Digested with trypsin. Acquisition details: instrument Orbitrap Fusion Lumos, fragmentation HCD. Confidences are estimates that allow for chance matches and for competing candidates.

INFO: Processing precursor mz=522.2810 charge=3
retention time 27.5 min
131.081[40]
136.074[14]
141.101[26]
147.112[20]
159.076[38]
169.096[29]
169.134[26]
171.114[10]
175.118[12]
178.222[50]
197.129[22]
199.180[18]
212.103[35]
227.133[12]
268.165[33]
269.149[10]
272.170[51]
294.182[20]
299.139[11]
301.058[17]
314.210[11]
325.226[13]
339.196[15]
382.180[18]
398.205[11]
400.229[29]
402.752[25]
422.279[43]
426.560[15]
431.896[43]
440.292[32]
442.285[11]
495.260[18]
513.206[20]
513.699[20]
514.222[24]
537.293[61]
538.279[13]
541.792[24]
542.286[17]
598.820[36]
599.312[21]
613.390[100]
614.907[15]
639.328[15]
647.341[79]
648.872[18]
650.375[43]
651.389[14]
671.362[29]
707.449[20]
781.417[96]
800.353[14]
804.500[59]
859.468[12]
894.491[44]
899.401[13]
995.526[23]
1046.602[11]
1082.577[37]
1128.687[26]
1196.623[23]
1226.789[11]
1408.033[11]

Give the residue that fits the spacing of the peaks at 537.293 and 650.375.
Peak-to-peak difference 113.082; matches leucine or isoleucine (L/I), residue mass 113.084.

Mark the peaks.
y1 +R at 175.118; y2 +P at 272.170; y3 +Q at 400.229; y4 +H at 537.293; y4 2+ at 269.149; y5 +L at 650.375; y9 at 1082.577; y9 2+ at 541.792; y10 +N at 1196.623; y10 2+ at 598.820; y11 3+ +P at 431.896; b2 +SA at 159.076; b12 2+ at 647.341; a2 at 131.081

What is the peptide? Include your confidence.
SALPNATIM[Oxidation]LHQPR
Posterior probability: 0.99